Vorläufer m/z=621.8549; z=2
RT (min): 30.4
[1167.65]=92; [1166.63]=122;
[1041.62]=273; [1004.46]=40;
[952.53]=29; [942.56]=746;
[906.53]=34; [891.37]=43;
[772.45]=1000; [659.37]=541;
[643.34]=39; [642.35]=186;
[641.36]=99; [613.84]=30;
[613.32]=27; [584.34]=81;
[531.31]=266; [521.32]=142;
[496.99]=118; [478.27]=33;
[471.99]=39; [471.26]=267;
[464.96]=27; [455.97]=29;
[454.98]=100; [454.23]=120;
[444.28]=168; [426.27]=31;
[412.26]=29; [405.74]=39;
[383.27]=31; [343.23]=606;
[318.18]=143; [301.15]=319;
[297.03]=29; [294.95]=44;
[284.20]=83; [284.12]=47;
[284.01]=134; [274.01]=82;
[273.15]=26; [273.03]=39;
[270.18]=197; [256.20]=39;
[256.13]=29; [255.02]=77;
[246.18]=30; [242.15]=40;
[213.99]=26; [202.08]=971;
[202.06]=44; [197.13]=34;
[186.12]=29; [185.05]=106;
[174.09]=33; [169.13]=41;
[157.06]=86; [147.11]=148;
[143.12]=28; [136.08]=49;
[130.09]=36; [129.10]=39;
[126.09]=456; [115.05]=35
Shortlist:
1) SNVK[+42.0106]IQSTPVK, 99%
Mods: acetylation on K4 | Molecular formula: C54H95N15O18 | Calculated monoisotopic mass: 1241.6980 Da | Mass error: -2.2 ppm | Share of listed intensity explained: 81% | Bonds covered: 9 of 10 | Source protein: Ras-related protein Rab-1A (RAB1A, P62820) | Protein positions: 188-198
Marked peaks: 126.09 (imm(K(ac)-NH3)) | 129.10 (y1-H2O) | 130.09 (y1-NH3) | 143.12 (imm(K(ac))) | 147.11 (y1) | 169.13 (internal PV-CO) | 174.09 (a2) | 185.05 (b2-NH3) | 197.13 (internal PV) | 202.08 (b2) | 242.15 (internal IQ) | 246.18 (y2) | 256.20 (internal K[+42.0106]I-CO) | 270.18 (internal VK[+42.0106]) | 273.15 (a3) | 284.12 (b3-NH3) | 284.20 (internal K[+42.0106]I) | 301.15 (b3) | 343.23 (y3) | 383.27 (internal VK[+42.0106]I) | 412.26 (internal K[+42.0106]IQ) | 426.27 (y4-H2O) | 444.28 (y4) | 454.23 (b4-NH3) | 471.26 (b4) | 521.32 (y9^2+) | 531.31 (y5) | 584.34 (b5) | 641.36 (y6-H2O) | 642.35 (y6-NH3) | 659.37 (y6) | 772.45 (y7) | 942.56 (y8) | 1041.62 (y9)

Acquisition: Material from Homo sapiens was analysed. Proteolysis was carried out with trypsin. Fragmentation method: HCD.